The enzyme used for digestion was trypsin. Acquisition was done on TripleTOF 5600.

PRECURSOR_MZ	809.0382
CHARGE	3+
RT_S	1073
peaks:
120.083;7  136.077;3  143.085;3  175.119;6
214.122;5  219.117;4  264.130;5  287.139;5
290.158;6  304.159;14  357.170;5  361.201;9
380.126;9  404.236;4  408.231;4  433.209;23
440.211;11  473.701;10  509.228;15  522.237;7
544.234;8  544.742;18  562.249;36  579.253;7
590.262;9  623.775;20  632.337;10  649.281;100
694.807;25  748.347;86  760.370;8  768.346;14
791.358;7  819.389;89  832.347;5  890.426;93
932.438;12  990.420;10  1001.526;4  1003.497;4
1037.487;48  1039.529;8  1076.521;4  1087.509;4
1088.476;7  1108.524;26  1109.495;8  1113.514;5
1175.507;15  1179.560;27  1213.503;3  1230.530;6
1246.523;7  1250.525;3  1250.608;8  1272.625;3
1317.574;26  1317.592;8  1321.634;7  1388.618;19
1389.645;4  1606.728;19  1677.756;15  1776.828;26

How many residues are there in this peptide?
Residue count: 23.

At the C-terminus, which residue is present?
Residue: arginine (R).

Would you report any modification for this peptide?
Yes, it carries phosphorylation on T5.

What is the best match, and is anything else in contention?
SAPTT(ph)PINQNAAAAFAAVSEEER (0.85); or S(ph)APTTPINQNAAAAFAAVSEEER (0.10); or SAPT(ph)TPINQNAAAAFAAVSEEER (0.05)

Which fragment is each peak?
ion	m/z
y(1)+	175.119
y(2)+	304.159
y(3)+	433.209
y(4)+	562.249
y(5)+	649.281
y(6)+	748.347
y(7)+	819.389
y(8)+	890.426
y(9)+	1037.487
y(10)+	1108.524
y(11)+	1179.560
y(12)+	1250.608
y(13)+	1321.634
b(4)+	357.170
b(9)+	990.420
b(11)+	1175.507
b(12)+	1246.523
b(13)+	1317.592
b(14)+	1388.618
b(16)+	1606.728
b(17)+	1677.756
b(18)+	1776.828
y(2)-NH3+	287.139
y(4)-H2O+	544.234
b(5)-H3PO4+	440.211
imm(F)	120.083